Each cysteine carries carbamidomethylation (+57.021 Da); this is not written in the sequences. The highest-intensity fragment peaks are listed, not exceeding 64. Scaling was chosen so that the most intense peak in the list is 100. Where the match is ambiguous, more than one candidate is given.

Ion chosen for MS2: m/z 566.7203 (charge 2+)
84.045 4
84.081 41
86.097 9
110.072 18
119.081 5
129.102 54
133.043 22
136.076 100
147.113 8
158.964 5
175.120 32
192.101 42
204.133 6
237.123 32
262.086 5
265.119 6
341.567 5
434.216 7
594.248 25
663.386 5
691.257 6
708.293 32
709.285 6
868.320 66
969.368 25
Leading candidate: YTCNCCVR (very high)
Modifications: only the fixed ones
Cleavages seen: 6 of 7
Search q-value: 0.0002
Taxon: Dreissena polymorpha
Peak identities: [(133.04, "imm C(cam)"), (136.08, "imm Y"), (175.12, "y1"), (237.12, "a2"), (262.09, "int TC"), (265.12, "b2"), (434.22, "y3"), (594.25, "y4"), (691.26, "y5-17"), (708.29, "y5"), (868.32, "y6"), (969.37, "y7")]

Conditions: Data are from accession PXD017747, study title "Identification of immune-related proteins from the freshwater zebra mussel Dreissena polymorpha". Species: Dreissena polymorpha. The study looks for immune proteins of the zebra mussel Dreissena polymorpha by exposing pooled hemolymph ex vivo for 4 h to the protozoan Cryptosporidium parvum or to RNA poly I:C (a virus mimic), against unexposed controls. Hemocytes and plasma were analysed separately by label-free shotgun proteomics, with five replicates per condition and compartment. Hemolymph centrifuged into hemocytes (Tri-reagent extraction) and plasma (acetone precipitation); short SDS-PAGE migration, single band, trypsin digestion; nanoLC C18 90 min gradient, Q Exactive HF data-dependent Top20, spectral counting. Protein digestion was performed with trypsin. Data acquired on Q Exactive HF.